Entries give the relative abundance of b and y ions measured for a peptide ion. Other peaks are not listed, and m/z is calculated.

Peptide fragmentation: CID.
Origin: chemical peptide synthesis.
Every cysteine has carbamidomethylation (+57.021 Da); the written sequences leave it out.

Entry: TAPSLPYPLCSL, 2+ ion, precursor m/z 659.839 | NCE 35
219.134 (7) y(2)
270.145 (1) b(3)
357.177 (3) b(4)
379.165 (7) y(3)
470.261 (56) b(5)
492.249 (4) y(4)
567.314 (7) b(6)
589.301 (99) y(5)
730.377 (99) b(7)
752.365 (6) y(6)
827.430 (3) b(8)
849.417 (100) y(7)
940.514 (13) b(9)
962.502 (10) y(8)
1049.534 (2) y(9)
1100.544 (26) b(10)
1187.577 (3) b(11)

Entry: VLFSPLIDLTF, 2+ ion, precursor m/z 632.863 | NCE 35
213.160 (1) b(2)
267.134 (6) y(2)
360.228 (2) b(3)
380.218 (2) y(3)
447.260 (100) b(4)
495.245 (30) y(4)
544.313 (2) b(5)
608.329 (3) y(5)
657.397 (2) b(6)
721.413 (1) y(6)
770.481 (51) b(7)
818.466 (7) y(7)
885.508 (2) b(8)
905.498 (3) y(8)
998.592 (7) b(9)
1052.566 (1) y(9)
1099.640 (16) b(10)

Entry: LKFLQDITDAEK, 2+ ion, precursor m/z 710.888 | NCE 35
242.186 (11) b(2)
276.155 (2) y(2)
338.679 (1) y(6)^2+
347.193 (15) y(3)
373.216 (1) b(6)^2+
389.255 (17) b(3)
396.193 (1) y(7)^2+
460.222 (1) y(8)^2+
462.219 (7) y(4)
480.282 (1) b(8)^2+
502.339 (10) b(4)
516.764 (1) y(9)^2+
537.795 (1) b(9)^2+
563.267 (16) y(5)
573.314 (1) b(10)^2+
630.397 (7) b(5)
637.835 (1) b(11)^2+
654.346 (17) y(11)^2+
676.351 (22) y(6)
745.424 (11) b(6)
791.378 (36) y(7)
858.508 (8) b(7)
919.437 (30) y(8)
959.556 (4) b(8)
1032.521 (42) y(9)
1074.583 (20) b(9)
1145.620 (4) b(10)
1179.589 (100) y(10)
1274.663 (11) b(11)
1307.684 (1) y(11)

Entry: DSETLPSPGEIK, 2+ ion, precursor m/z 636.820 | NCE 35
203.066 (1) b(2)
260.197 (1) y(2)
332.109 (1) b(3)
364.203 (1) y(7)^2+
389.239 (1) y(3)
420.745 (1) y(8)^2+
433.157 (4) b(4)
446.261 (1) y(4)
471.269 (1) y(9)^2+
535.790 (2) y(10)^2+
543.314 (5) y(5)
546.241 (40) b(5)
579.306 (1) y(11)^2+
630.346 (1) y(6)
643.293 (1) b(6)
727.398 (100) y(7)
730.325 (3) b(7)
827.378 (1) b(8)
840.483 (8) y(8)
884.400 (1) b(9)
941.530 (5) y(9)
1013.442 (3) b(10)
1070.573 (1) y(10)
1126.526 (2) b(11)

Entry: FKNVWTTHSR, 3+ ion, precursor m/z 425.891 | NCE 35
175.119 (3) y(1)
195.610 (1) b(3)^2+
200.109 (12) y(3)^2+
245.145 (1) b(4)^2+
250.632 (9) y(4)^2+
262.151 (11) y(2)
276.171 (24) b(2)
301.156 (16) y(5)^2+
338.184 (14) b(5)^2+
388.708 (6) b(6)^2+
390.214 (6) b(3)
394.196 (24) y(6)^2+
399.210 (24) y(3)
439.232 (1) b(7)^2+
443.730 (10) y(7)^2+
489.282 (5) b(4)
500.752 (100) y(8)^2+
507.761 (4) b(8)^2+
551.277 (1) b(9)^2+
564.799 (32) y(9)^2+
601.305 (28) y(5)
675.361 (4) b(5)
776.409 (1) b(6)
787.385 (16) y(6)
877.457 (1) b(7)
886.453 (1) y(7)
1000.496 (1) y(8)

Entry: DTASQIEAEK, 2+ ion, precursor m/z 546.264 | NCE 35
217.082 (25) b(2)
276.155 (8) y(2)
288.119 (11) b(3)
295.163 (1) y(5)^2+
347.193 (40) y(3)
359.193 (2) y(6)^2+
375.151 (14) b(4)
402.709 (4) y(7)^2+
438.227 (24) y(8)^2+
476.235 (45) y(4)
488.751 (5) y(9)^2+
503.210 (17) b(5)
589.319 (48) y(5)
616.294 (30) b(6)
717.378 (35) y(6)
745.336 (31) b(7)
804.410 (93) y(7)
816.373 (10) b(8)
875.447 (100) y(8)
945.416 (29) b(9)
976.495 (1) y(9)

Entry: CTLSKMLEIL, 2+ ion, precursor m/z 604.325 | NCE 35
245.186 (12) y(2)
262.086 (9) b(2)
295.652 (1) b(5)^2+
374.229 (3) y(3)
375.170 (3) b(3)
417.244 (3) y(7)^2+
417.714 (3) b(7)^2+
462.202 (3) b(4)
473.786 (3) y(8)^2+
482.236 (23) b(8)^2+
487.313 (4) y(4)
524.310 (8) y(9)^2+
538.778 (100) b(9)^2+
590.297 (6) b(5)
618.353 (1) y(5)
721.337 (2) b(6)
746.448 (3) y(6)
833.480 (4) y(7)
834.421 (12) b(7)
946.564 (11) y(8)
963.464 (44) b(8)
1047.612 (1) y(9)
1076.548 (7) b(9)

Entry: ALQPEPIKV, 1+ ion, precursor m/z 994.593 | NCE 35
313.187 (2) b(3)
359.265 (1) y(3)
410.240 (1) b(4)
456.318 (53) y(4)
539.282 (4) b(5)
585.361 (1) y(5)
636.335 (1) b(6)
682.413 (100) y(6)
749.419 (17) b(7)
810.472 (1) y(7)
877.514 (4) b(8)
923.556 (1) y(8)

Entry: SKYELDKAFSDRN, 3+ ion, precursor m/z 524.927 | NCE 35
202.598 (1) y(3)^2+
216.134 (11) b(2)
246.114 (1) y(4)^2+
254.624 (1) b(4)^2+
289.162 (5) y(2)
311.166 (1) b(5)^2+
319.648 (2) y(5)^2+
355.167 (1) y(6)^2+
368.679 (1) b(6)^2+
379.198 (5) b(3)
404.189 (3) y(3)
419.214 (8) y(7)^2+
432.727 (1) b(7)^2+
468.245 (7) b(8)^2+
491.221 (21) y(4)
508.240 (4) b(4)
533.270 (9) y(9)^2+
541.779 (5) b(9)^2+
585.295 (1) b(10)^2+
597.791 (15) y(10)^2+
621.324 (3) b(5)
638.289 (26) y(5)
642.809 (1) b(11)^2+
679.323 (100) y(11)^2+
709.326 (16) y(6)
736.351 (6) b(6)
743.370 (1) y(12)^2+
837.421 (3) y(7)
864.446 (6) b(7)
935.483 (1) b(8)
952.448 (1) y(8)
1065.532 (1) y(9)
1082.552 (1) b(9)
1194.575 (1) y(10)